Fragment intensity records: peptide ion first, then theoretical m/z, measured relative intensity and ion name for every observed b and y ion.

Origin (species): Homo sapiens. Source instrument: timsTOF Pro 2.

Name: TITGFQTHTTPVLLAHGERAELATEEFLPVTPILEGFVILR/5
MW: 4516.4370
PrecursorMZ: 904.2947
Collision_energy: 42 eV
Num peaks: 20
288.203 33 y2
401.287 41 y3
500.355 14 y4
520.277 69 b5
544.772 100 b10++
578.858 67 y10++
629.382 43 y11++
647.424 32 y5
704.445 36 y6
749.383 15 b7
833.488 49 y7
946.572 28 y8
1059.656 31 y9
1156.709 60 y10
1185.590 59 b11
1284.658 26 b12
1397.742 12 b13
1402.714 14 b26++
1453.878 15 y13
1630.851 27 b30++

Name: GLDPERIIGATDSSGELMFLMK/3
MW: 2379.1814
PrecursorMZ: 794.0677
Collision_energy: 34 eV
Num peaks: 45
278.153 70 y2
286.140 72 b3
383.193 38 b4
391.214 55 b7++
391.237 98 y3
391.719 77 y6++
447.756 48 b8++
476.267 66 b9++
511.785 32 b10++
528.267 11 y9++
538.306 47 y4
562.309 100 b11++
571.783 47 y10++
619.822 75 b12++
663.338 53 b13++
668.336 43 b6
669.346 36 y5
706.854 24 b14++
735.365 72 b15++
781.420 41 b7
782.430 77 y6
799.886 62 b16++
800.391 35 y15++
856.429 67 b17++
856.934 25 y16++
894.504 62 b8
911.473 50 y7
921.949 45 b18++
951.526 24 b9
968.494 66 y8
1022.563 43 b10
1048.032 33 y19++
1055.526 53 y9
1105.545 60 y20++
1117.545 60 b21++
1123.611 26 b11
1142.558 28 y10
1238.638 26 b12
1257.585 12 y11
1325.670 27 b13
1358.633 12 y12
1429.670 43 y13
1469.723 28 b15
1486.692 26 y14
1599.776 11 y15

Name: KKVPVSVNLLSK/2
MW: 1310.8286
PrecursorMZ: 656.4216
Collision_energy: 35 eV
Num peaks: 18
234.145 41 y2
257.197 33 b2
347.229 13 y3
356.266 74 b3
460.313 22 y4
552.387 16 b5
574.356 21 y5
639.419 5 b6
673.424 6 y6
738.487 13 b7
760.456 12 y7
852.530 13 b8
859.525 15 y8
956.578 100 y9
965.614 11 b9
1055.646 38 y10
1078.698 23 b10
1165.730 5 b11

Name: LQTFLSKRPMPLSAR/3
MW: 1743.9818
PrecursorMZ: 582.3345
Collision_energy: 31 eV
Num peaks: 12
242.150 19 b2
272.166 34 y5++
528.311 23 y9++
543.325 31 y5
571.827 28 y10++
628.369 60 y11++
674.365 34 y6
701.903 29 y12++
706.908 5 b12++
752.427 100 y13++
771.418 12 y7
816.456 6 y14++

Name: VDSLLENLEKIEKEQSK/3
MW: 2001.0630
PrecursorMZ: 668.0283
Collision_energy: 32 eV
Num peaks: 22
215.103 10 b2
302.135 23 b3
362.203 22 y3
415.219 25 b4
491.246 40 y4
495.285 75 y8++
528.303 40 b5
559.806 39 y9++
619.341 61 y5
673.370 55 y11++
692.372 10 b12++
737.891 63 y12++
748.384 22 y6
794.433 31 y13++
850.975 39 y14++
861.468 36 y7
894.491 78 y15++
952.005 100 y16++
989.563 77 y8
1118.605 45 y9
1383.737 11 b12
1474.775 11 y12

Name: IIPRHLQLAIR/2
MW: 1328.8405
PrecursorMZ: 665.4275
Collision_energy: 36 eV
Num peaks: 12
175.119 76 y1
227.175 42 b2
288.203 100 y2
324.228 46 b3
359.240 46 y3
480.329 78 b4
600.383 22 y5
713.467 54 y6
850.526 22 y7
858.531 44 b7
971.615 92 b8
1042.652 22 b9

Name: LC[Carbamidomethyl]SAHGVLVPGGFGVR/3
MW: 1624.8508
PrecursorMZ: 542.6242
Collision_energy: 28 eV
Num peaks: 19
274.122 40 b2
313.639 33 b6++
345.190 49 y7++
361.154 15 b3
363.174 30 b7++
419.716 17 b8++
478.277 7 y4
535.299 39 y5
569.250 53 b5
592.320 100 y6
626.271 26 b6
689.373 100 y7
725.340 31 b7
726.377 16 b15++
788.441 7 y8
838.424 28 b8
901.525 42 y9
937.492 33 b9
1057.615 7 y11

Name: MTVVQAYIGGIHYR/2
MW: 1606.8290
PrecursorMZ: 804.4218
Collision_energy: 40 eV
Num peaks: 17
233.095 61 b2
332.164 100 b3
338.182 40 y2
431.232 96 b4
475.241 57 y3
559.291 37 b5
588.325 43 y4
630.328 38 b6
645.347 40 y5
702.368 83 y6
793.391 11 b7
815.452 55 y7
978.516 58 y8
1049.553 58 y9
1177.611 72 y10
1276.680 37 y11
1375.748 12 y12